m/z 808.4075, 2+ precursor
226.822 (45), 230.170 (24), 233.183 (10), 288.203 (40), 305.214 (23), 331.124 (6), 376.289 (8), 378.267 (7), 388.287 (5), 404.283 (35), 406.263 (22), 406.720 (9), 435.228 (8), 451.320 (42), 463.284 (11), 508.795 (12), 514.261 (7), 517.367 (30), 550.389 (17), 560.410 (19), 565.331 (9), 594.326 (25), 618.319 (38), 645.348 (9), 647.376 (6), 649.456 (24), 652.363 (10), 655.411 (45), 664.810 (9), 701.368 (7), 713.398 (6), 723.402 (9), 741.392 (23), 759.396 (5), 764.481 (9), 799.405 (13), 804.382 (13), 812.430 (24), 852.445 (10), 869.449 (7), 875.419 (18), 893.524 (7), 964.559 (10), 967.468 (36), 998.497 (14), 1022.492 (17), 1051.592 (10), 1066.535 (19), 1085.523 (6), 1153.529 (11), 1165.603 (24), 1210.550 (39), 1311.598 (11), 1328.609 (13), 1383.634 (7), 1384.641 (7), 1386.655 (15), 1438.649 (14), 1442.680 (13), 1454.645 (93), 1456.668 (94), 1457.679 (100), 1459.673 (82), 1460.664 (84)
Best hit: (tmtpro)-TGMFAGESNELR
Confidence: 99%
PTMs: a TMTpro tag on the N-terminus | Elemental formula: C62[13C]7H111N17[15N]2O23S | Share of listed intensity explained: 27% | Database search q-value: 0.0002 | Protein's organism: Bdellovibrio bacteriovorus | Neutral mass: 1614.800 Da | Order taken from the database: N9-E10, L11-R12
Peak annotations: 288.203 y2; 618.319 y5; 804.382 y7; 875.419 y8; 1022.492 y9; 1153.529 y10; 1210.550 y11; 406.263 b1; 463.284 b2; 594.326 b3; 741.392 b4; 812.430 b5; 869.449 b6; 998.497 b7; 1085.523 b8; 1328.609 b10; 514.261 y4-NH3; 378.267 a1; 713.398 a4; 799.405 precursor-H2O^2+; 331.124 int ESN; 305.214 tag ion

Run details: The sample originates from Bdellovibrio bacteriovorus HD100. Recorded for this sample: strain: HD100 and K-12 MG1655; material: cell pellet; genotype: wild type; medium: Ca/HEPES buffer. Digest: trypsin. For these measurements the instrument was Orbitrap Fusion Lumos.